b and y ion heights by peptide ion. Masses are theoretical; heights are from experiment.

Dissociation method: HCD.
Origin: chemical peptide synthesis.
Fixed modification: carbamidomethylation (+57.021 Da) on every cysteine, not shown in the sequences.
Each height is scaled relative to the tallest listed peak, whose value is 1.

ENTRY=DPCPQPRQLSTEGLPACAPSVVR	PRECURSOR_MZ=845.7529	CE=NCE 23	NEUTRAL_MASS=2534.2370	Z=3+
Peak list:
m=175.119 h=0.05 y1+
m=213.087 h=0.02 b2+
m=373.118 h=0.11 b3+
m=394.708 h=0.02 y7++
m=478.753 h=0.98 y9++
m=535.295 h=0.04 y10++
m=546.766 h=0.02 b9++
m=557.341 h=0.08 y5+
m=563.805 h=0.02 y11++
m=590.282 h=0.02 b10++
m=598.229 h=0.02 b5+
m=628.378 h=0.03 y6+
m=705.328 h=0.08 b12++
m=733.838 h=0.46 b13++
m=788.408 h=0.13 y7+
m=790.380 h=0.65 b14++
m=838.907 h=0.04 b15++
m=859.445 h=0.06 y8+
m=874.425 h=0.07 b16++
m=956.498 h=1.00 y9+
m=969.515 h=0.05 y18++
m=1082.071 h=0.14 y20++
m=1092.526 h=0.02 b9+
m=1126.604 h=0.05 y11+
m=1579.753 h=0.02 b14+

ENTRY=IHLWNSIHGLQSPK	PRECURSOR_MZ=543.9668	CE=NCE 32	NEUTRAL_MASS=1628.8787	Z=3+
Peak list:
m=147.113 h=0.14 y1+
m=244.166 h=0.31 y2+
m=251.150 h=1.00 b2+
m=331.198 h=0.12 y3+
m=332.682 h=0.02 b5++
m=364.234 h=0.26 b3+
m=376.198 h=0.03 b6++
m=383.714 h=0.43 y7++
m=440.256 h=0.02 y8++
m=459.256 h=0.06 y4+
m=483.772 h=0.04 y9++
m=529.780 h=0.09 b9++
m=540.793 h=0.18 y10++
m=550.314 h=0.02 b4+
m=572.340 h=0.10 y5+
m=586.322 h=0.05 b10++
m=629.362 h=0.58 y6+
m=633.833 h=0.47 y11++
m=650.352 h=0.04 b11++
m=664.357 h=0.08 b5+
m=690.375 h=0.69 y12++
m=693.867 h=0.02 b12++
m=751.389 h=0.20 b6+
m=758.905 h=0.08 y13++
m=766.421 h=0.61 y7+
m=864.473 h=0.04 b7+
m=879.505 h=0.07 y8+
m=966.537 h=0.13 y9+
m=1080.580 h=0.19 y10+
m=1266.659 h=0.03 y11+

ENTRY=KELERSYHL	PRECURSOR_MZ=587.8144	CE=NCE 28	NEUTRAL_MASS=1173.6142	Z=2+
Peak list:
m=258.145 h=0.04 b2+
m=269.161 h=0.18 y2+
m=459.246 h=0.08 y7++
m=522.267 h=1.00 b8++
m=523.767 h=0.08 y8++
m=675.357 h=0.06 y5+
m=804.400 h=0.11 y6+
m=906.468 h=0.22 b7+
m=917.484 h=0.34 y7+
m=1046.526 h=0.33 y8+

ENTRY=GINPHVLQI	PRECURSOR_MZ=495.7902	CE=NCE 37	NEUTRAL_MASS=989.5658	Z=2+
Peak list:
m=132.102 h=1.00 y1+
m=171.113 h=0.73 b2+
m=260.160 h=0.17 y2+
m=285.156 h=0.22 b3+
m=373.245 h=0.03 y3+
m=382.208 h=0.07 b4+
m=519.267 h=0.49 b5+
m=609.372 h=0.29 y5+
m=618.336 h=0.51 b6+
m=706.425 h=0.17 y6+
m=731.420 h=0.30 b7+
m=820.468 h=0.05 y7+
m=859.478 h=0.10 b8+